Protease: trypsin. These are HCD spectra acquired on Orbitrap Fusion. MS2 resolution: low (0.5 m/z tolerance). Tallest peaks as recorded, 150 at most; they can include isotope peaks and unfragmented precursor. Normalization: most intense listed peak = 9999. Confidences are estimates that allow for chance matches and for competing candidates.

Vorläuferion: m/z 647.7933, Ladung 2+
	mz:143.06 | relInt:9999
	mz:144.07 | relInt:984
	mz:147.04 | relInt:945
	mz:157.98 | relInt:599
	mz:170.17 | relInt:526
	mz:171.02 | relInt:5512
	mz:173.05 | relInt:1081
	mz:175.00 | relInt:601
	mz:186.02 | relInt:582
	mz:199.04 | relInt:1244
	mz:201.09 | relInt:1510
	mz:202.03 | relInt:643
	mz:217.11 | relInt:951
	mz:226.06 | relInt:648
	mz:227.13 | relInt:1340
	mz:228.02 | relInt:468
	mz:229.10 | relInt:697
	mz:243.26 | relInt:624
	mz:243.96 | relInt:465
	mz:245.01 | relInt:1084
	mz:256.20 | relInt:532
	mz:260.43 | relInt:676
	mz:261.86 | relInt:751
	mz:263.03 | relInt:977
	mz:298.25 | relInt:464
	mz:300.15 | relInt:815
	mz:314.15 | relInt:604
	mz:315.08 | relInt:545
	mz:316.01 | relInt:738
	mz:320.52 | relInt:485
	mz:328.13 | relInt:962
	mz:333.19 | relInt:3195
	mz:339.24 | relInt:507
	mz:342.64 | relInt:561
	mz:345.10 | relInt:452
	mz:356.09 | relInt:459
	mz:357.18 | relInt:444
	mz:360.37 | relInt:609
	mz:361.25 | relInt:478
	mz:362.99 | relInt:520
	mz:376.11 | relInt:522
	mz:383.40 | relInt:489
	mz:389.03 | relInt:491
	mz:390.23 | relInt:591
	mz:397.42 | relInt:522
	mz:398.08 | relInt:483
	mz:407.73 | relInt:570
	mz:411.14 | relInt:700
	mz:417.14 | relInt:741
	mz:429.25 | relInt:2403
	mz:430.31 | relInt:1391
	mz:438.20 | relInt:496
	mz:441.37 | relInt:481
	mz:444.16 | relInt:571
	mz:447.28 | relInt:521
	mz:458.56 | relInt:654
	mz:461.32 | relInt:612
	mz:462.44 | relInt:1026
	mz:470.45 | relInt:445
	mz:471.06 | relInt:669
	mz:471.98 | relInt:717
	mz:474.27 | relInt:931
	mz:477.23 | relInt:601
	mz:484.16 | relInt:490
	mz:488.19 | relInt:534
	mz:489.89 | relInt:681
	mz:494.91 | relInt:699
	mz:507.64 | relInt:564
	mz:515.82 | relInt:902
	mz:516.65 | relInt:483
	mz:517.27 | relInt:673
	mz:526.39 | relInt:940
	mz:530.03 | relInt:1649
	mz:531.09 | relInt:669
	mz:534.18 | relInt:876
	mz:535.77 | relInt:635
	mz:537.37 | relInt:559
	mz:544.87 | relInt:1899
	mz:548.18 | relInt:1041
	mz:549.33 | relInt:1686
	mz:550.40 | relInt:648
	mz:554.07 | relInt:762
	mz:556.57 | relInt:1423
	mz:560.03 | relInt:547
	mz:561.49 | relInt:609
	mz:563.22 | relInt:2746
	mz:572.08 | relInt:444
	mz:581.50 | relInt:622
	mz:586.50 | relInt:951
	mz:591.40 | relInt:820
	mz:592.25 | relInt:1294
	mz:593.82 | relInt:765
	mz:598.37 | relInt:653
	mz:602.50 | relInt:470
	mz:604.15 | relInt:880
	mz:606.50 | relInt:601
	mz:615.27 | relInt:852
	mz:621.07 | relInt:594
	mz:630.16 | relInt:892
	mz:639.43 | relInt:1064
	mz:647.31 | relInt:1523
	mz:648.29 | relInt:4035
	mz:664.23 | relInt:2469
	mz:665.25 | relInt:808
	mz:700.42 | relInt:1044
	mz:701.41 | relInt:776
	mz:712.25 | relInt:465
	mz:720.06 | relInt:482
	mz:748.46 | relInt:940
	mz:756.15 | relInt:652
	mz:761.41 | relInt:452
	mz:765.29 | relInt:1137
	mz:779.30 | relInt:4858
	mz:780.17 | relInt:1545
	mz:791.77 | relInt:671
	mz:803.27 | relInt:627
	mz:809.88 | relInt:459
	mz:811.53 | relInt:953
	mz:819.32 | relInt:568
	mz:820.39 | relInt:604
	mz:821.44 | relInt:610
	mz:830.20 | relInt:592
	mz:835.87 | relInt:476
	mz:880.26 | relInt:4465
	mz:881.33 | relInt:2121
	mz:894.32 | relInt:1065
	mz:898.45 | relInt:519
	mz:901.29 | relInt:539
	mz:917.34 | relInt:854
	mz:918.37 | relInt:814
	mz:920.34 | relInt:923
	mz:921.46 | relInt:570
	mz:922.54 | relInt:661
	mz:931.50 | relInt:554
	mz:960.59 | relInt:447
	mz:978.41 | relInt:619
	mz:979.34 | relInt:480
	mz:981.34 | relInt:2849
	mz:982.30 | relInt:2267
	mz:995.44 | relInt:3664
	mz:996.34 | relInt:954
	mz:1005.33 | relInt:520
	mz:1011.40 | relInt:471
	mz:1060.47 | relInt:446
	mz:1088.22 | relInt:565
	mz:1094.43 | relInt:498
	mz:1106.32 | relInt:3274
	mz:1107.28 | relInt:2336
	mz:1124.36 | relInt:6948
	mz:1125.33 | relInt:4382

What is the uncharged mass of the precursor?
In daltons, 1293.572, from (m/z − 1.00728) × 2.

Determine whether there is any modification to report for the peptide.
None.

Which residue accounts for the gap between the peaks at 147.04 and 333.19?
The gap comes to 186.15. The residue that fits is tryptophan (W), residue mass 186.08.

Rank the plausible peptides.
AVEDTDTTEWK (0.99)

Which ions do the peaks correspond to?
mz,ion
143.06,a_2
1124.36,y_9
171.02,b_2
779.30,y_6
880.26,y_7
1125.33,y_9 13C
995.44,y_8
333.19,y_2
563.22,y_4
664.23,y_5
881.33,y_7 13C
780.17,y_6 13C
996.34,y_8 13C
147.04,y_1
300.15,b_3
665.25,y_5 13C
444.16,y_3-H2O

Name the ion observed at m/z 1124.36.
m/z 1124.36 is assigned as y_9, that is, the last 9 residues (EDTDTTEWK), charge 1+.

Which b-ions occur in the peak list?
b2 and b3.

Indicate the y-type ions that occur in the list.
y1, y2, y4, y5, y6, y7, y8 and y9.

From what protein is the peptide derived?
Repeat protein (HMPREF0389_01703, E8RKA3), residues 274 to 284.